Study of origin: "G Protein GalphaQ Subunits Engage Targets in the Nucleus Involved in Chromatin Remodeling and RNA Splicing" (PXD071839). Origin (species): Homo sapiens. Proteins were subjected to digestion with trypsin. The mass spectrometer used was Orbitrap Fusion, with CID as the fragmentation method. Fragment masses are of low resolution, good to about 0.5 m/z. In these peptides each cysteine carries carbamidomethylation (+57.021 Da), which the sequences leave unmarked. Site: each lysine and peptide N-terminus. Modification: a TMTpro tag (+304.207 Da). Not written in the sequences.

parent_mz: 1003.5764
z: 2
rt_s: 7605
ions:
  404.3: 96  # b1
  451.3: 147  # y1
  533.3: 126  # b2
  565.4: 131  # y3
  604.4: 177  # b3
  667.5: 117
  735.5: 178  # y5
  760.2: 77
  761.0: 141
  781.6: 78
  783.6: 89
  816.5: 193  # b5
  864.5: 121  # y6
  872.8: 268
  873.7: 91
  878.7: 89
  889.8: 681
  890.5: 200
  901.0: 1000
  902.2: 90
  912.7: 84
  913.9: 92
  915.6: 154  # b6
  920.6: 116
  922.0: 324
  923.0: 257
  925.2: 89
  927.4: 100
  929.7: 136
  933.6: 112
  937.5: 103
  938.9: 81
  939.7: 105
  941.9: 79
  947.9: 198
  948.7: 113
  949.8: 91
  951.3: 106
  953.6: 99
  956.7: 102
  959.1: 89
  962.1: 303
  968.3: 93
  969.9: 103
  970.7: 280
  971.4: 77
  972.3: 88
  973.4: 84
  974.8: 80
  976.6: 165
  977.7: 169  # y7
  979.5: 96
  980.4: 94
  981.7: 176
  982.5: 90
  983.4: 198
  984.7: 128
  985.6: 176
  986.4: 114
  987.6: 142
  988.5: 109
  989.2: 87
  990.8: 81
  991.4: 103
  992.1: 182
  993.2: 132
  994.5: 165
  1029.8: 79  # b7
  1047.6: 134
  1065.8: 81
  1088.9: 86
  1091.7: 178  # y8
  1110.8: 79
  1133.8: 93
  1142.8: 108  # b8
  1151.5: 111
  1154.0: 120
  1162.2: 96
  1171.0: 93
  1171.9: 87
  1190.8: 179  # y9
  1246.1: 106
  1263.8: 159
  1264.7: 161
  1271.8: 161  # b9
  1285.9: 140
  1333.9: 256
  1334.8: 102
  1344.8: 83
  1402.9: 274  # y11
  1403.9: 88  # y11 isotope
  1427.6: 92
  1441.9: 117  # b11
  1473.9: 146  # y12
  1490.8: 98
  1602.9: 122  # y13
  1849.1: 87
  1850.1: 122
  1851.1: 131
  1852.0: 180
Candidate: VEAPDVNLEGLGGK
Reliability: confident
Competing matches: none in contention
Chemical formula: C76[13C]14H150N18[15N]4O28; Calculated mass: 2005.1341 Da; Mass error: +2.1 ppm; Intensity explained: 20%; Species: Homo sapiens; Observed mass: 2005.138 Da